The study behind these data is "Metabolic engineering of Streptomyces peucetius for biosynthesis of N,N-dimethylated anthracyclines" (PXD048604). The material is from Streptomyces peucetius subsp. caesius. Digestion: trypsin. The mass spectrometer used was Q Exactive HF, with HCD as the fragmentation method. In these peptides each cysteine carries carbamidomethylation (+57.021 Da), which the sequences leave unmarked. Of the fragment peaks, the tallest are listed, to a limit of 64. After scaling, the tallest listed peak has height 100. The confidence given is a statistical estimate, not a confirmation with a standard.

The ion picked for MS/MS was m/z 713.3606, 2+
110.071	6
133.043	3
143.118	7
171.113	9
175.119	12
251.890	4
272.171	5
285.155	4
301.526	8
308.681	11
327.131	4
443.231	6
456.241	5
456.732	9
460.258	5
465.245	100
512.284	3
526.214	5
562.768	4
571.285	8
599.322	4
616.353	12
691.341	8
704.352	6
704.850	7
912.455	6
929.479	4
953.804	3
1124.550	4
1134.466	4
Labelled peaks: 175.119 is y(1) +R, 272.171 is y(2) +P, 460.258 is y(4) +ST, 616.353 is y(5) +R, 929.479 is y(8) +PTD, 465.245 is y(8)(2+), 571.285 is y(10)(2+) +PD, 171.113 is b(2) +AV, 285.155 is b(3) +N, 443.231 is y(4)-17, 599.322 is y(5)-17, 912.455 is y(8)-17, 456.241 is y(8)-18(2+), 456.732 is y(8)-17(2+), 562.768 is y(10)-17(2+), 143.118 is a(2), 704.352 is precursor-18(2+), 704.850 is precursor-17(2+), 327.131 is internal-NPD, 526.214 is internal-PDPTD
Proposed sequence: AVNPDPTDRSTPR 0.99
Mass error: +4.1 ppm
Bonds covered: 7 of 12
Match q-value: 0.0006
Observed mass: 1424.707 Da